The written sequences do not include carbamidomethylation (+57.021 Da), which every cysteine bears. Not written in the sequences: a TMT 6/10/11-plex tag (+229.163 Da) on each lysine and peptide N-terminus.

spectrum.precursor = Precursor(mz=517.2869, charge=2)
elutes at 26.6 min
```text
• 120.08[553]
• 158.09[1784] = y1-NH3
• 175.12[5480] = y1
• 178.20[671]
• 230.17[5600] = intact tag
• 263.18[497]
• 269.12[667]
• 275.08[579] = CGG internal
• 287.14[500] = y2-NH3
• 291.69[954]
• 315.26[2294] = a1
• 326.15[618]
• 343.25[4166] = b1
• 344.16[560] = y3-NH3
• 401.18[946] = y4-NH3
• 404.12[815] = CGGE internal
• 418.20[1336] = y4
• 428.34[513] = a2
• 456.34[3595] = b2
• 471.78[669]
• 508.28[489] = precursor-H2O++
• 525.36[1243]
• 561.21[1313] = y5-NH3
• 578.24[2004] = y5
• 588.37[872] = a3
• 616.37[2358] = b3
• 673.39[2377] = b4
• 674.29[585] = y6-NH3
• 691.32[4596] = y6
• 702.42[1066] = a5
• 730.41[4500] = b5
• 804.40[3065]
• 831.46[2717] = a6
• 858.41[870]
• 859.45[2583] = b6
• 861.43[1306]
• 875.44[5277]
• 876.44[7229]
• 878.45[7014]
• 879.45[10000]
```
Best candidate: LLCGGER (99%)
Modifications: only the fixed ones | Elemental formula: C40[13C]4H77N12[15N]O13S | Monoisotopic mass: 1032.5589 Da | Error: +0.3 ppm | Intensity explained: 57% | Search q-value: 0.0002 | Protein's organism: Mus musculus | Observed mass: 1032.559 Da | Residues whose order the peaks leave open: none

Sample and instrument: Sampled organism(s): Mus musculus. Conditions of this sample: run type: fraction series; material: liver; genotype: Hlcs floxed; time: 24 h fasted; tmt mix: eGFP-injected control and iCre-injected Hlcs liver knockout; fraction: 2. Protein digestion was performed with trypsin. Instrument: Orbitrap Fusion Lumos; fragmentation: HCD.